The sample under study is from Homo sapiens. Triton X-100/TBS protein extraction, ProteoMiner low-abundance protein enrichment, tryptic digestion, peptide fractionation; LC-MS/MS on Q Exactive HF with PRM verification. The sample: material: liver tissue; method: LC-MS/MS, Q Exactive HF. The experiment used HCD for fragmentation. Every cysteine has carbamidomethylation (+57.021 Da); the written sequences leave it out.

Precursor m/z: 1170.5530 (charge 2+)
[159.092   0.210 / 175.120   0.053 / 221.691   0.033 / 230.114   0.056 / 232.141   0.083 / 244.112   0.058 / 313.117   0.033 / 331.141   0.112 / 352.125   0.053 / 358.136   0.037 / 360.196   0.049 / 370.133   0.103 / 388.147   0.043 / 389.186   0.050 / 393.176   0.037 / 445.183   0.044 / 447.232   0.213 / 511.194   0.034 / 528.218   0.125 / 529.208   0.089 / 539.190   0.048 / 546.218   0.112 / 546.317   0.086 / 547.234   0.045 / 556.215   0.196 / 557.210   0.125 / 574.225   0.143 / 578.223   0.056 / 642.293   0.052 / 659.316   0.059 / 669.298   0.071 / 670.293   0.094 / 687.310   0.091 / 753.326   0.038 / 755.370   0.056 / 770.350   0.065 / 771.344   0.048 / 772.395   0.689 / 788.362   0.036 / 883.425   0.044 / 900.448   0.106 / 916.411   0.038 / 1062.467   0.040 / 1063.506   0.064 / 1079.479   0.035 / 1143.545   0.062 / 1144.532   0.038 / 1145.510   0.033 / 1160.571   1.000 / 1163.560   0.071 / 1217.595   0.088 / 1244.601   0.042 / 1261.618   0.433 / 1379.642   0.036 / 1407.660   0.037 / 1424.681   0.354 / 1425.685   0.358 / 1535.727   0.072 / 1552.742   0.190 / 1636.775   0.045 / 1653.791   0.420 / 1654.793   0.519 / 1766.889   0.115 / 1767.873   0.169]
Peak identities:
ion	m/z
immonium W	159.09
y1	175.12
int. TQ	230.11
y2	232.14
b3-H2O	313.12
int. SGW	331.14
y3	360.20
b4-H2O	370.13
b4	388.15
int. TQY	393.18
int. NSGW	445.18
y4	447.23
b5-H2O	556.22
b5	574.23
a6	659.32
b6-H2O	669.30
b6	687.31
y7-NH3	755.37
b7-H2O	770.35
y7	772.40
b7	788.36
y8-NH3	883.43
y8	900.45
b8	916.41
b9	1079.48
y10-NH3	1143.55
y10	1160.57
y11-NH3	1244.60
y11	1261.62
y12-NH3	1407.66
y12	1424.68
y12 M+1	1425.69
y13	1552.74
y14-NH3	1636.78
y14	1653.79
y14 M+1	1654.79
Proposed peptides:
1. ENSGWITQYTPYQPEVSQGR, probability 0.99
PTMs: none; Formula: C103H150N28O35; Monoisotopic mass: 2339.0818 Da; Precursor mass error: +4.1 ppm; Matched intensity: 76%; Protein match: Glycine dehydrogenase (decarboxylating), mitochondrial (GLDC, P23378); Location: 153-172; Precursor neutral mass: 2339.091 Da; Order not fixed by the main ion series: E1-G4, P11-Y12, P14-V16